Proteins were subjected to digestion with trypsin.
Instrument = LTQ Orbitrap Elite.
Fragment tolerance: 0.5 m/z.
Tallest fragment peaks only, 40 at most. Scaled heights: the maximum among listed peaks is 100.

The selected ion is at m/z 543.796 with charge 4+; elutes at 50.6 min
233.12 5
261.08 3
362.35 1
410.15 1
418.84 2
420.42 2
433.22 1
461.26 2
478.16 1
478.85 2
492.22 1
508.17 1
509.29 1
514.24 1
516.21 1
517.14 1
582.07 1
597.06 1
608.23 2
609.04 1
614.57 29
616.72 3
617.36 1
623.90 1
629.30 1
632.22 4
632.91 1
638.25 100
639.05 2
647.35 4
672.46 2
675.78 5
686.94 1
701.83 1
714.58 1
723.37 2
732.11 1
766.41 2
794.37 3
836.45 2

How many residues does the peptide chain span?
The peptide is 19 residues long.

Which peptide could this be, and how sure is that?
* FIAPSGHGLKPLDIEFM[+15.9949]KR, very high

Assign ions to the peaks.
y6++ = 420.42 | y10++ = 647.35 | y16+++ = 614.57 | y17+++ +A = 638.25 | y18+++ +I = 675.78 | b2 +FI = 261.08 | a2 = 233.12

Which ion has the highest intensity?
m/z 638.25 is assigned as y17+++, that is, the last 17 residues (APSGHGLKPLDIEFMKR), charge 3+.